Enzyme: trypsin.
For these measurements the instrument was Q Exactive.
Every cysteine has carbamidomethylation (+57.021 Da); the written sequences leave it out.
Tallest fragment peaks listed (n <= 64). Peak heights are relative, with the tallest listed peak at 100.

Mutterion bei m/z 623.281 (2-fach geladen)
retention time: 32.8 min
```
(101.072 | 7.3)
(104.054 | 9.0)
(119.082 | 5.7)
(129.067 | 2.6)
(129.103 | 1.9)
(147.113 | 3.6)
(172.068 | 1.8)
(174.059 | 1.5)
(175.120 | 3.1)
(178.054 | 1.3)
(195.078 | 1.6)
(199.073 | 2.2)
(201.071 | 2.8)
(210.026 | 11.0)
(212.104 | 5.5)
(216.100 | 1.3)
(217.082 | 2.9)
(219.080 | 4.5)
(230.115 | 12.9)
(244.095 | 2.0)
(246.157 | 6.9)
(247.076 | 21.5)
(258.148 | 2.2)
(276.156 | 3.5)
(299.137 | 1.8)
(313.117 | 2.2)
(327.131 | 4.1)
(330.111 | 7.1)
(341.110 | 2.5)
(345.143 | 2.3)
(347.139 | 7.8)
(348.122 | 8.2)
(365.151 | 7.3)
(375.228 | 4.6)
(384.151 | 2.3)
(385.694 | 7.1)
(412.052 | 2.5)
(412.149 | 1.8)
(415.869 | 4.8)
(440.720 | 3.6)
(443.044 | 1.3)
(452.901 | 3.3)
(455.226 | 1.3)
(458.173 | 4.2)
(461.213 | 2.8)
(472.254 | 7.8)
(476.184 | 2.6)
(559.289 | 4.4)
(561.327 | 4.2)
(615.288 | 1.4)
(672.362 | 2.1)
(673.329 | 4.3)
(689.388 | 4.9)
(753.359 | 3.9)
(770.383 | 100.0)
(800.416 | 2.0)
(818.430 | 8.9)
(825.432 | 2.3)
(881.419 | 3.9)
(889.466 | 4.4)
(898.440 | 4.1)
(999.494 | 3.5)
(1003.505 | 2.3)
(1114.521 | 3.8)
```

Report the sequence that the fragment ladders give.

From precursor m/z 623.281 and charge 2+, the neutral mass comes to 1244.547 Da.

y ions, from the C-terminus, starting at water plus a proton (19.018):
y1 175.120: +156.102 = R
y2 246.157: +71.037 = A
y4 472.254: +226.097 = possibly E + P (order not shown)
y5 559.289: +87.035 = S
y6 673.329: +114.040 = N
y7 770.383: +97.054 = P
y8 898.440: +128.057 = Q
y9 999.494: +101.054 = T
y10 1114.521: +115.027 = D
Delta (MH+ - last y): 131.03 = M

b series, N-terminal residue first, counted from a proton (1.007):
b2 247.076: +246.069 = possibly D + M (order not shown)
b3 348.122: +101.046 = T
b4 476.184: +128.062 = Q

From these steps alone: MDTQPNS(226.097 Da)AR.

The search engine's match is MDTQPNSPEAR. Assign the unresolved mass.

PE weighs 226.095, for the gap of 226.097.
Calculated mass 1244.546 Da; observed 1244.547 Da.

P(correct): 0.99
What each peak is: y7 at 770.383 | b2 at 247.076 | int. TQ at 230.115 | imm(M) at 104.054 | b3 at 348.122 | y4 at 472.254 | imm(Q) at 101.072 | b3-H2O at 330.111 | y7 2+ at 385.694 | y2 at 246.157 | int. PN at 212.104 | a2 at 219.080 | y5 at 559.289 | y6 at 673.329 | b4-H2O at 458.173 | int. DTQ-H2O at 327.131 | y8 at 898.440 | y8-NH3 at 881.419 | y7-NH3 at 753.359 | y10 at 1114.521 | y8-H2O 2+ at 440.720 | y9 at 999.494 | y1 at 175.120 | int. DT at 217.082 | b4 at 476.184 | int. DTQ at 345.143 | int. DT-H2O at 199.073 | int. PNS at 299.137 | y4-NH3 at 455.226
Probably co-isolated: AGDNAEQSVVEK, charge 2, m/z 623.80; its peaks: b2 at 129.067 | y1 at 147.113 | b3 at 244.095 | y2 at 276.156 | y3 at 375.228 | y5 at 561.327 | y6 at 689.388 | y7 at 818.430 | y8 at 889.466 | y9 at 1003.505